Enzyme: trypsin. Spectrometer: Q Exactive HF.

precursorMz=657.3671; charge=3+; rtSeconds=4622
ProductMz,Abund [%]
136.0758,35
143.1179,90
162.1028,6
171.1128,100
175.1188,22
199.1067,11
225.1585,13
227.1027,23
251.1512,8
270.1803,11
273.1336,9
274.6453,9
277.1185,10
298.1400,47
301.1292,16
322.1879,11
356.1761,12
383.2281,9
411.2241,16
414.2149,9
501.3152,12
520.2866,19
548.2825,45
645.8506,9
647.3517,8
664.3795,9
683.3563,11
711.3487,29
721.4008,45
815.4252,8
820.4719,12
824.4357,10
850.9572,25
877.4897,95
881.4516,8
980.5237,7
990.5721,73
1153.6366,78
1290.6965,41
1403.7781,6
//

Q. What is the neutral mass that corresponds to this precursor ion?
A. A neutral mass of 1969.079 Da follows from (m/z − 1.00728) × 3.

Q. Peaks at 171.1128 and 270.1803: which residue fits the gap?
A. The gap is 99.0675, which matches valine (V), residue mass 99.0684.

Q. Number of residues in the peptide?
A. Number of residues: 18.

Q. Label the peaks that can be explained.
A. 136.0758 imm. Y, 143.1179 a2, 171.1128 b2, 175.1188 y1, 199.1067 int PE-CO, 227.1027 int PE, 251.1512 int LH, 270.1803 b3, 273.1336 int HY-CO, 298.1400 int PEA, 301.1292 int HY, 322.1879 int ALH, 411.2241 int PEAL, 414.2149 int LHY, 501.3152 y4, 548.2825 int PEALH, 645.8506 y11²⁺, 647.3517 y5-NH3, 664.3795 y5, 711.3487 int PEALHY, 721.4008 y6, 820.4719 y7, 850.9572 y15²⁺, 877.4897 y8, 980.5237 b9, 990.5721 y9, 1153.6366 y10, 1290.6965 y11, 1403.7781 y12

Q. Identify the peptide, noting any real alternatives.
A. {"AVVPEALHYIGVGYNIVR": "confident, 99%"}

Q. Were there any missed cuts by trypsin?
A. No, none.

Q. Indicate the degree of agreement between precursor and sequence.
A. Against the calculated m/z of 657.3668, the error is +0.5 ppm.

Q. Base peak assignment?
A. The identity of the m/z 171.1128 peak is b2: the first 2 residues (AV), charge 1+.